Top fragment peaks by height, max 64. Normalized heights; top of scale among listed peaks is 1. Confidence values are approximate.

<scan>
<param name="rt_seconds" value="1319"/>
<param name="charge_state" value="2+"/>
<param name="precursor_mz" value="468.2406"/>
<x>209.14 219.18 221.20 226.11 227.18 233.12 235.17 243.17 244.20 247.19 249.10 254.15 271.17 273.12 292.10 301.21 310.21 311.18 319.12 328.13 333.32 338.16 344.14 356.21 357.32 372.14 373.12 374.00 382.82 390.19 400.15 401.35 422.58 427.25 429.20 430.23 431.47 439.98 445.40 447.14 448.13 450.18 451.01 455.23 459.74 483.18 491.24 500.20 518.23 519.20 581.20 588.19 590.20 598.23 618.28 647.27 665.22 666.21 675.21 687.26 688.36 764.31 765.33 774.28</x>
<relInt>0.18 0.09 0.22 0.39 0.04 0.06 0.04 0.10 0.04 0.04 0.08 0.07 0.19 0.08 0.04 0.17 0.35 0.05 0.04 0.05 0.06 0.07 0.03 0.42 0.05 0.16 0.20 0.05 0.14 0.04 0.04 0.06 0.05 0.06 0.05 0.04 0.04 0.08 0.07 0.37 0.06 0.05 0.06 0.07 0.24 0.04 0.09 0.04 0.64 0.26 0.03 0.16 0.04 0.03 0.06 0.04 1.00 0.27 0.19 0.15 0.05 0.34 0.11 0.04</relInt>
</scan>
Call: GNVFAHYK 99%
PTMs: none
Chemical formula: C44H62N12O11
Calculated mass: 934.4661 Da
Precursor error: +0.6 ppm
Matched intensity: 49%
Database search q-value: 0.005
Protein match: Uncharacterized MFS-type transporter YvmA (yvmA, O34307)
Residues: 199-206
Labelled peaks: [(243.17, "a3"), (254.15, "b3-NH3"), (271.17, "b3"), (292.10, "y2-H2O"), (310.21, "y2"), (382.82, "y6++"), (390.19, "a4"), (400.15, "b4-H2O"), (429.20, "y3-H2O"), (447.14, "y3"), (448.13, "y3 M+1"), (500.20, "y4-H2O"), (518.23, "y4"), (519.20, "y4 M+1"), (598.23, "a6"), (647.27, "y5-H2O"), (665.22, "y5"), (666.21, "y5 M+1"), (764.31, "y6"), (765.33, "y6 M+1")]

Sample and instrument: The sample was prepared from Bacillus subtilis subsp. subtilis NCIB 3610 = ATCC 6051 = DSM 10. Experimental condition: strain: NCIB 3610; material: pellicle biofilm cells; time: 32 h. The protease used was trypsin. The data were collected using HCD fragmentation. Fragments were measured at unit resolution, so match them within 0.5 m/z.